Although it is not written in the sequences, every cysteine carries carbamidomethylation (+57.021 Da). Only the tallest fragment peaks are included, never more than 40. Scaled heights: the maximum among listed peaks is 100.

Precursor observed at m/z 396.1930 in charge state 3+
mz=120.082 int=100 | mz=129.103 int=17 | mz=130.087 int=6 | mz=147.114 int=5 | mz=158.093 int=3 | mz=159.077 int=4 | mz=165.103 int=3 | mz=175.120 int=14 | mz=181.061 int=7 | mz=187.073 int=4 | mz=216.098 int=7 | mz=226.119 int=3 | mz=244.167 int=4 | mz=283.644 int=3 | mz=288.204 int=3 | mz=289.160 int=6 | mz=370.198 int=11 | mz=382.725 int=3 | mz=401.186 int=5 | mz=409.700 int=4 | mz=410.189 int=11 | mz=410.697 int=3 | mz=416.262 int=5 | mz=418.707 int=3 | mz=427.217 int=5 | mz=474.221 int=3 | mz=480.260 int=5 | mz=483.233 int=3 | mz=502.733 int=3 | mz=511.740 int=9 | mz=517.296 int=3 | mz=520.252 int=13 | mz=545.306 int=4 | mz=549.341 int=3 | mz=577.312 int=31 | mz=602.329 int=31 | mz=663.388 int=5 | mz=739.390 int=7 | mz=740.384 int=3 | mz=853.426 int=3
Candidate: FGENHGEQLR
Estimated confidence: 0.99
Runners-up: none found
PTMs: none; Elemental formula: C50H75N17O17; Calculated monoisotopic mass: 1185.5527 Da; Precursor error: +3.8 ppm; Backbone bonds with an ion: 8 of 9; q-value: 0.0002; Precursor neutral mass: 1185.557 Da; Order not fixed by the main ion series: G2-E3
Fragment matches:
ion	m/z
immonium F	120.082
y1-NH3	158.093
int GE-CO	159.077
y1	175.120
int GE	187.073
y2	288.204
y6++	370.198
y3	416.262
y7-NH3++	418.707
y7++	427.217
y8-NH3++	483.233
y9-NH3++	511.740
y9++	520.252
y4	545.306
y5	602.329
y6	739.390
y7	853.426

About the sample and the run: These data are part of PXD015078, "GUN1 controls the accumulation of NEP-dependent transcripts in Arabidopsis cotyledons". The origin of the sample is Arabidopsis thaliana. Sample conditions: strain: Col-0; genotype: wild type; material: seedlings (cotyledons); treatment: none (no lincomycin); time: 6 days after sowing; extract: soluble protein fraction. Digested with trypsin. Run on Q Exactive.